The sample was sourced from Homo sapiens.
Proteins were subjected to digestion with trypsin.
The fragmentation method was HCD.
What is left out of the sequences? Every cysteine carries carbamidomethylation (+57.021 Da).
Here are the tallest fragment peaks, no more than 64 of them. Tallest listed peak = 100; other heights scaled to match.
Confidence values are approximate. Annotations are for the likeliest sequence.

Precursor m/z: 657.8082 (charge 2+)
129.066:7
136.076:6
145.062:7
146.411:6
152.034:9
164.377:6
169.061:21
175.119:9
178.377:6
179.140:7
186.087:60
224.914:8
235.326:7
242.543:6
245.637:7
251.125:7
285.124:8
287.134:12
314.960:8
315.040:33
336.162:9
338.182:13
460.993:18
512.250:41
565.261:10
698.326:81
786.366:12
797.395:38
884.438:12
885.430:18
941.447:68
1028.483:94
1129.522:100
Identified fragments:
175.119: y(1) +R
338.182: y(2) +Y
512.250: y(4) +SS
698.326: y(5) +W
797.395: y(6) +V
884.438: y(7) +S
941.447: y(8) +G
1028.483: y(9) +S
1129.522: y(10) +T
565.261: y(10)^2
186.087: b(2) +GQ
287.134: b(3) +T
169.061: b(2)-NH3
145.062: int(SG)
136.076: imm Y
Assignment: GQTSGSVWSSYR - near certain, 99%
Modifications: none
Molecular formula: C56H83N17O20
Calculated mass: 1313.6000 Da
Precursor error: +1.4 ppm
Bond coverage: 9 of 11
Protein: DDB1- and CUL4-associated factor 15 (DCAF15, Q66K64)
Position in protein: 541-552
Protein's organism: Homo sapiens